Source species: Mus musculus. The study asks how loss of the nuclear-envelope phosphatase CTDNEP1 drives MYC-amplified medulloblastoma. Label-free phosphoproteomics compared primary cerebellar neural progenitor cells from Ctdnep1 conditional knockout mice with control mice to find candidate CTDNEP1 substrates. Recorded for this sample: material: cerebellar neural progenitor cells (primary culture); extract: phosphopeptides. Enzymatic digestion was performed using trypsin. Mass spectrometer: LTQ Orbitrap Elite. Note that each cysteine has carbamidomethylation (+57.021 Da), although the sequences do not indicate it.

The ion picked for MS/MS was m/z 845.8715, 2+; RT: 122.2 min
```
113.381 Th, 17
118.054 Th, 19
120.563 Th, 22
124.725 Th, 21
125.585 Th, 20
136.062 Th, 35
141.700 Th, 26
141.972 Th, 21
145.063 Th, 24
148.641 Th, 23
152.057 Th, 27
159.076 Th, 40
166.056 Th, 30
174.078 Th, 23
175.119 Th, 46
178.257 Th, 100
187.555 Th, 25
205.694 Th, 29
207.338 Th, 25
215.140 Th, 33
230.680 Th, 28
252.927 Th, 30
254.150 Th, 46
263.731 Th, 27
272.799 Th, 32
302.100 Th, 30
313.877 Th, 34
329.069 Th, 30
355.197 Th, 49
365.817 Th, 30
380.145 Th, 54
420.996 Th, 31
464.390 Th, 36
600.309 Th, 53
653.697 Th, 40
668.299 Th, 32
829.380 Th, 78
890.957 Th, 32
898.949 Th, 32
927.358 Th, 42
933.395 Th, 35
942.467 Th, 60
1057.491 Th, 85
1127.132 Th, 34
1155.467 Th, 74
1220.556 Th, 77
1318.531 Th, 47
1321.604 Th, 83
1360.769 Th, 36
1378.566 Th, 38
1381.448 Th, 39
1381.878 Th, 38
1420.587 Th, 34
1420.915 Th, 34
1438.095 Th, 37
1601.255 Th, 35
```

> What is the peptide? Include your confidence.
ASITYDLNDNS(ph)LER
P(correct): 99%

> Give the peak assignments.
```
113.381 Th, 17 unassigned
118.054 Th, 19 unassigned
120.563 Th, 22 unassigned
124.725 Th, 21 unassigned
125.585 Th, 20 unassigned
136.062 Th, 35 unassigned
141.700 Th, 26 unassigned
141.972 Th, 21 unassigned
145.063 Th, 24 unassigned
148.641 Th, 23 unassigned
152.057 Th, 27 unassigned
159.076 Th, 40 b2
166.056 Th, 30 unassigned
174.078 Th, 23 unassigned
175.119 Th, 46 y1
178.257 Th, 100 unassigned
187.555 Th, 25 unassigned
205.694 Th, 29 unassigned
207.338 Th, 25 unassigned
215.140 Th, 33 unassigned
230.680 Th, 28 unassigned
252.927 Th, 30 unassigned
254.150 Th, 46 b3-H2O
263.731 Th, 27 unassigned
272.799 Th, 32 unassigned
302.100 Th, 30 unassigned
313.877 Th, 34 unassigned
329.069 Th, 30 unassigned
355.197 Th, 49 b4-H2O
365.817 Th, 30 unassigned
380.145 Th, 54 TYD internal
420.996 Th, 31 unassigned
464.390 Th, 36 unassigned
600.309 Th, 53 y5-H3PO4
653.697 Th, 40 unassigned
668.299 Th, 32 unassigned
829.380 Th, 78 y7-H3PO4
890.957 Th, 32 unassigned
898.949 Th, 32 unassigned
927.358 Th, 42 y7
933.395 Th, 35 unassigned
942.467 Th, 60 y8-H3PO4
1057.491 Th, 85 y9-H3PO4
1127.132 Th, 34 unassigned
1155.467 Th, 74 y9
1220.556 Th, 77 y10-H3PO4
1318.531 Th, 47 y10
1321.604 Th, 83 y11-H3PO4
1360.769 Th, 36 unassigned
1378.566 Th, 38 unassigned
1381.448 Th, 39 unassigned
1381.878 Th, 38 unassigned
1420.587 Th, 34 unassigned
1420.915 Th, 34 unassigned
1438.095 Th, 37 unassigned
1601.255 Th, 35 unassigned
```

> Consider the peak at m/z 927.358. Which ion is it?
Ion: y7. m/z: 927.358. Corresponds to the last 7 residues (NDNSLER), charge 1+.

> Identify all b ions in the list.
b2.

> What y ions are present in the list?
y1, y7, y9 and y10.